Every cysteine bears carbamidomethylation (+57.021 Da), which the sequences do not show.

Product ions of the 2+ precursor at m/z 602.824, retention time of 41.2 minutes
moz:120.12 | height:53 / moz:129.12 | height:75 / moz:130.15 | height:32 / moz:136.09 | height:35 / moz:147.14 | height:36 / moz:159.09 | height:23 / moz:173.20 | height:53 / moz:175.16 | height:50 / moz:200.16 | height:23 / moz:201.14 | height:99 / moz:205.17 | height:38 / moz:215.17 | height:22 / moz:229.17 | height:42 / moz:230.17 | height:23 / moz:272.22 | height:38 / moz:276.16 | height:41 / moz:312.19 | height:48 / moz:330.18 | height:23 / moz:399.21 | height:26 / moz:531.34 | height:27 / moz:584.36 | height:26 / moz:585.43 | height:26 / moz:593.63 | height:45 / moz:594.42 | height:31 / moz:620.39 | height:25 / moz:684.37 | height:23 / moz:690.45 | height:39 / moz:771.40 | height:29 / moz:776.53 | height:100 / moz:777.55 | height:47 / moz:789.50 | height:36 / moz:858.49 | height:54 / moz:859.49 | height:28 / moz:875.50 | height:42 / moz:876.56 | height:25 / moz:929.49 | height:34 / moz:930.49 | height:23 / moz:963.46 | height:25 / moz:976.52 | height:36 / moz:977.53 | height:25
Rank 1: DLTVGVDSTGIK
Assignment confidence: 90%
Competing matches: -
Molecular formula: C51H89N13O20
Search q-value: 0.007
Measured neutral mass: 1203.633 Da
Assignments:
147.14: y1
620.39: y6
776.53: y8
875.50: y9
976.52: y10
229.17: b2
330.18: b3
585.43: b6
129.12: y1-H2O
312.19: b3-H2O
201.14: a2
593.63: parent-H2O++
777.55: y8 isotope
876.56: y9 isotope
977.53: y10 isotope

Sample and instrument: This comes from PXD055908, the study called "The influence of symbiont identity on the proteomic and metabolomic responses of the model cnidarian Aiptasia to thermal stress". Organism of origin: Exaiptasia diaphana. Recorded for this sample: material: host tissue fraction (symbionts removed). Protein digestion was performed with trypsin. Acquired on Orbitrap Fusion Lumos with HCD. MS2 resolution: low (0.5 m/z tolerance).